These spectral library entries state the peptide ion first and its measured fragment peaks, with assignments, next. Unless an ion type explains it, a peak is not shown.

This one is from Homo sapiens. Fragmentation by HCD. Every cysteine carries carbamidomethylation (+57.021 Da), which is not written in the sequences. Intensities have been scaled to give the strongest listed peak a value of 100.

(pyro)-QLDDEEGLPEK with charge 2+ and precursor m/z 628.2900
102.056 ... 7 (imm E)
129.103 ... 16 (y_1-H2O)
130.087 ... 10 (y_1-NH3)
147.113 ... 24 (y_1)
197.129 ... 19 (a_2)
199.108 ... 6 (internal PE-CO)
225.123 ... 11 (b_2)
227.103 ... 15 (internal PE)
229.118 ... 6 (internal LD)
231.061 ... 9 (internal DD)
245.078 ... 16 (internal DE)
258.146 ... 7 (y_2-H2O)
259.093 ... 6 (internal EE)
276.155 ... 9 (y_2)
316.114 ... 7 (internal EEG)
340.150 ... 8 (b_3)
360.104 ... 8 (internal DDE)
373.209 ... 100 (y_3)
455.178 ... 14 (b_4)
543.314 ... 21 (y_5)
584.222 ... 8 (b_5)
672.359 ... 19 (y_6)
801.395 ... 7 (y_7)
916.423 ... 6 (y_8)
Confidence in the match: firm, 99%